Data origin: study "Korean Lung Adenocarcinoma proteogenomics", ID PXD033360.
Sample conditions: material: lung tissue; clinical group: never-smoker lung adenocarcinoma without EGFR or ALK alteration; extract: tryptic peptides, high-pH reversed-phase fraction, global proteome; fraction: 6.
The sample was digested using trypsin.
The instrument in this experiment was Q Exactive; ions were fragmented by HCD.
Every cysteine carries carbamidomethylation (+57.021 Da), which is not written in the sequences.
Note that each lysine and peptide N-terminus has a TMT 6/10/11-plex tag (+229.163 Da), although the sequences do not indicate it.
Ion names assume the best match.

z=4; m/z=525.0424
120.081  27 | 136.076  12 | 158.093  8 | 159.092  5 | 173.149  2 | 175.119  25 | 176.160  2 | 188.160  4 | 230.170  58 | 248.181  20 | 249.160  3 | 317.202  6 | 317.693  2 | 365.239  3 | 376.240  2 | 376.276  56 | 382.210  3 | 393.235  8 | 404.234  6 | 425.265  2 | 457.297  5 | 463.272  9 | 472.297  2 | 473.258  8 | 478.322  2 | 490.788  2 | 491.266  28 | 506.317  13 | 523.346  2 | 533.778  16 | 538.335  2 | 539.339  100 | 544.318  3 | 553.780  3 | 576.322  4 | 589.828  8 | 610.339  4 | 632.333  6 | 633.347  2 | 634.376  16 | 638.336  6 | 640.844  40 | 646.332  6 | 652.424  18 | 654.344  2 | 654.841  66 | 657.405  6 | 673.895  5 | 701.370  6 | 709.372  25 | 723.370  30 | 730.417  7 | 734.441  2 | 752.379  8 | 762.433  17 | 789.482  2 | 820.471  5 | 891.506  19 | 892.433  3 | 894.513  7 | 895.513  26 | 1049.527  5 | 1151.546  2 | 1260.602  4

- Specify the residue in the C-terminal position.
  K = lysine.

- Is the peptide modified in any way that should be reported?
  No, there is none to report.

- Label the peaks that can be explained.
  120.081,F immonium
136.076,Y immonium
230.170,cleaved tag
317.202,b1
376.240,a2
376.276,y1
404.234,b2
463.272,a3
473.258,b3-H2O
491.266,b3
533.778,b8^2
539.339,y2
610.339,a4
638.336,b4
646.332,b10-NH3^2
652.424,y3
654.841,b10^2
723.370,b11^2
730.417,y10^2
752.379,b5
789.482,y4
892.433,b7-H2O
1049.527,b8-NH3

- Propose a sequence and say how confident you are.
  SSSFNTGRIEHLYK, probability 99%

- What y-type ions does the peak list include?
  y1, y2, y3, y4 and y10.